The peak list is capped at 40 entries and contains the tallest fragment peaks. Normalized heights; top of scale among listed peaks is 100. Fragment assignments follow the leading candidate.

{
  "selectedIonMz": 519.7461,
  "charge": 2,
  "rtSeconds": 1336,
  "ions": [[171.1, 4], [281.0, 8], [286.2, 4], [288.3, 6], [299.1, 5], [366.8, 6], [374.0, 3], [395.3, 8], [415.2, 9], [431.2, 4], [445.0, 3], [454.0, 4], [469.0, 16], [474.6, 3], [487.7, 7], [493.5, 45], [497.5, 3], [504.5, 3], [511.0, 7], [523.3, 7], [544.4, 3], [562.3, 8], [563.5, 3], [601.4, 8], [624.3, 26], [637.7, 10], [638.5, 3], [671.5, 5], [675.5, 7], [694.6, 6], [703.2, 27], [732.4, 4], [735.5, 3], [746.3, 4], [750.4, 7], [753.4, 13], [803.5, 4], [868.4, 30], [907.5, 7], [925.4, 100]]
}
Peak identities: b2 = 171.1 | b3 = 286.2 | y3 = 395.3 | b4 = 415.2 | p-H2O 2+ = 511.0 | y4 = 523.3 | y5 = 624.3 | y6 = 753.4 | y7 = 868.4 | y8-H2O = 907.5 | y8 = 925.4
Ranking:
  IGDETQYGR: 0.99
Mods: none
Theoretical neutral mass: 1037.4778 Da
Backbone bonds with an ion: 6 of 8
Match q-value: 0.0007
Order taken from the database: Y7-R9

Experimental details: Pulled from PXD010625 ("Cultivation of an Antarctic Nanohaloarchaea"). Conditions of this sample: run type: fraction series; organism: Candidatus Nanohaloarchaeum antarcticus with Halorubrum lacusprofundi (enrichment co-culture); material: cells (whole cell protein extract); extract: SDS-PAGE gel slice, in-gel trypsin digest; fraction: gel slice below 52 kDa. The protease here was trypsin. The measurements were made on Orbitrap Fusion Lumos. The fragment scans are low resolution (about ±0.5 m/z).